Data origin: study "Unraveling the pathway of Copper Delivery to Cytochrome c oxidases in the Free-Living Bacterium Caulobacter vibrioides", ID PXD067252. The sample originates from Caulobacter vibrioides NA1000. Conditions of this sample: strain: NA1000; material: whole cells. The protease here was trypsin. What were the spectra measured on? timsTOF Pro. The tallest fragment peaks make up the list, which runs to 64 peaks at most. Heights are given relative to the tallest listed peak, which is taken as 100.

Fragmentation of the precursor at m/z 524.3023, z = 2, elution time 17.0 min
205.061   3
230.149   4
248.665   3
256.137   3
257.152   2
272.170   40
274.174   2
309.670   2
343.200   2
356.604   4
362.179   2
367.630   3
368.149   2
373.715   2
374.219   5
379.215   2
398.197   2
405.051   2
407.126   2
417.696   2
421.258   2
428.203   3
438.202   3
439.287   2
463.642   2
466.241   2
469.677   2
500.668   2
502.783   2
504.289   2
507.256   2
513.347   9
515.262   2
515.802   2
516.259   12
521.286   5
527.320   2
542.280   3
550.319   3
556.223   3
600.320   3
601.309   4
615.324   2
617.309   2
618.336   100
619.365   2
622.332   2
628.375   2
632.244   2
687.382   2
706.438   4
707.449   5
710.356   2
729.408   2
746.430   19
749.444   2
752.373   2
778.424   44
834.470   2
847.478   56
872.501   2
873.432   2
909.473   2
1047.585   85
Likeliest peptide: TVTKPAQFR
Estimated probability: 0.95
Other contenders: none close
Elemental formula: C47H78N14O13
Organism: Caulobacter vibrioides
Observed mass: 1046.590 Da
Cleavage: one end was not made by the enzyme
Peaks accounted for:
  521.29 y4
  618.34 y5
  309.67 y5^2
  746.43 y6
  373.72 y6^2
  847.48 y7
  527.32 b5
  601.31 y5-17
  729.41 y6-17
  274.17 a3